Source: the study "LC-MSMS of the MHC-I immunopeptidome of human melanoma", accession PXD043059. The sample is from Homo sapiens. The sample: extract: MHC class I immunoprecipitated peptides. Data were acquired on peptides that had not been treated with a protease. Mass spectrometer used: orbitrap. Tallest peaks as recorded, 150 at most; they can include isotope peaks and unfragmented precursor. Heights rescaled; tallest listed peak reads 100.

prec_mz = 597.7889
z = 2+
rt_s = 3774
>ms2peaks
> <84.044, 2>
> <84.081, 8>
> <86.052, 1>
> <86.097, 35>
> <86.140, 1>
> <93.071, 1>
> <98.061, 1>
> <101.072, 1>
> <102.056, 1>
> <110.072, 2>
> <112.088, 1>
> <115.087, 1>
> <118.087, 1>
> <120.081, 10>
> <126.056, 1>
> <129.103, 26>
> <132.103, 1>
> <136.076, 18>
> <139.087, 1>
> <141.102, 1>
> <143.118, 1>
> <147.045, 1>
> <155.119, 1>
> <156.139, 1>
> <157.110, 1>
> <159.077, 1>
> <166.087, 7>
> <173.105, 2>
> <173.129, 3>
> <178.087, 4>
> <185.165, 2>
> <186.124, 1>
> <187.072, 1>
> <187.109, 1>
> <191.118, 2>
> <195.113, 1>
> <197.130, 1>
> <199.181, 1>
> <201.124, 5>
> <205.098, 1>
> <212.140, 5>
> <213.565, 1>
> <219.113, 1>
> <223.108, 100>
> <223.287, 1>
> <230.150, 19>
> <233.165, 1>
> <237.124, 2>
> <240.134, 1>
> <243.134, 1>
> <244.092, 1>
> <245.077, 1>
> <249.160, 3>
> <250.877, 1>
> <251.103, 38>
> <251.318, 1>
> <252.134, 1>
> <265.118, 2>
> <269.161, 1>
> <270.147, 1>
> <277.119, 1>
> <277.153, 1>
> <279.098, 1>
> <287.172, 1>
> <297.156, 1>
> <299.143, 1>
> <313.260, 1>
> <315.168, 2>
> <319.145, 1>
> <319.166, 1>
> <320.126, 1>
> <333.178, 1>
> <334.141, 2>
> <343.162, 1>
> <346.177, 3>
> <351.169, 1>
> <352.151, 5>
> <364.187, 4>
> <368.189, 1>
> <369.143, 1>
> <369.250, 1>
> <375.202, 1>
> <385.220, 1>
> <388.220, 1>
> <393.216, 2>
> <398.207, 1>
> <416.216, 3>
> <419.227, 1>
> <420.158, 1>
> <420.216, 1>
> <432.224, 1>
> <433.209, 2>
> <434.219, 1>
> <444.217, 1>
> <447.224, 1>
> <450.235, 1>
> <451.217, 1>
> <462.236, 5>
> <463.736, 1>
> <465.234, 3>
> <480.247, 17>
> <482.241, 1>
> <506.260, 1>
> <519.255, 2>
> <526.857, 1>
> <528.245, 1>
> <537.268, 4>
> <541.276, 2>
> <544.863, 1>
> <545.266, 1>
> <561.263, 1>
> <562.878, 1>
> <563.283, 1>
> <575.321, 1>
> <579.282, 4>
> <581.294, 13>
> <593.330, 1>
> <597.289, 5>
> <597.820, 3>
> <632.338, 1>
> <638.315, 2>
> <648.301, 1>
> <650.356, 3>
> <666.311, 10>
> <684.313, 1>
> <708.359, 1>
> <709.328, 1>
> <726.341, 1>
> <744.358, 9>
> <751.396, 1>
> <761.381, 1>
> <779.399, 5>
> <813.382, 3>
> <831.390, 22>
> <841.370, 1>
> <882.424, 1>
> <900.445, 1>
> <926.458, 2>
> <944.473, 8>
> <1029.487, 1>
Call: SYISYTKGEF
Est. probability: 0.99
PTMs: none | Elemental formula: C56H79N11O18 | Calculated mass: 1193.5605 Da | Intensity explained: 75% | Bond coverage: 8 of 9 | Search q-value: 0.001
Ions assigned:
ion	m/z
y1	166.087
y3	352.151
y4	480.247
y5	581.294
y6	744.358
y7	831.390
y8	944.473
b2	251.103
b3	364.187
b4	451.217
b8	900.445
b9	1029.487
y2-H2O	277.119
y3-H2O	334.141
y4-H2O	462.236
y5-H2O	563.283
y6-H2O	726.341
y7-H2O	813.382
y8-H2O	926.458
y8-H2O^2+	463.736
y9-H2O^2+	545.266
b3-H2O	346.177
b4-H2O	433.209
a2	223.108
int. GE-CO	159.077
int. IS-CO	173.129
int. KG	186.124
int. GE	187.072
int. IS	201.124
int. TK-H2O	212.140
int. TK	230.150
int. YT-CO	237.124
int. YI-CO	249.160
int. YT	265.118
int. TKG-H2O	269.161
int. YI	277.153
int. TKG	287.172
int. KGE-H2O	297.156
int. KGE	315.168
int. YTK-H2O	375.202
int. YTK	393.216
int. TKGE	416.216
int. YTKG	450.235
int. ISYT	465.234
imm. E-H2O	84.044
imm. K-NH3	84.081
imm. L/I	86.097
imm. E	102.056
imm. F	120.081
imm. Y	136.076